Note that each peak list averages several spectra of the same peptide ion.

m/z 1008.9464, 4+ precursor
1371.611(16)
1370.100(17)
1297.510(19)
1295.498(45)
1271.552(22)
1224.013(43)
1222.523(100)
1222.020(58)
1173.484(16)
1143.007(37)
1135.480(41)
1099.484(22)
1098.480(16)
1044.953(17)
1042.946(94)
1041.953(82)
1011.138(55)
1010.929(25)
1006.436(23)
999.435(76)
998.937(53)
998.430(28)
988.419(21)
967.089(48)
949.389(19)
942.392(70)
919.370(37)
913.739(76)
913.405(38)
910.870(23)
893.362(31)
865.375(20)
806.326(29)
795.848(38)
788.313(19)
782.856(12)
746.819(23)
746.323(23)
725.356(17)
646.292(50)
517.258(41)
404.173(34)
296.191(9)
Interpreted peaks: 998.430 is y17(2+), 1041.953 is y18(2+), 1098.480 is y19(2+), 1222.020 is y21(2+), 1271.552 is y22(2+), 913.405 is y24(3+), 404.173 is b4, 517.258 is b5, 646.292 is b6, 806.326 is b7, 893.362 is b8, 1006.436 is b9, 1135.480 is b10, 1295.498 is b11, 788.313 is b7-H2O, 988.419 is b9-H2O, 296.191 is int(PVV), 913.739 is y24(3+) isotope, 998.937 is y17(2+) isotope, 999.435 is y17(2+) 2nd isotope, 1222.523 is y21(2+) isotope
Potential peptides:
#1 TSSQIEC(+57.02)SLEC(+57.02)PVVC(+57.02)SISLYDSC(+57.02)MEATDSDHKPVK: high, 90%
Molecular formula: C165H266N44O63S5; Calculated mass: 4031.7567 Da; Intensity explained: 56%; Bond coverage: 13 of 34; Stretches of unproven order: T1-Q4, P12-V13, C15-S16, L19-K35

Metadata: The specimen is from Zea mays. Precursor fragmentation: CID.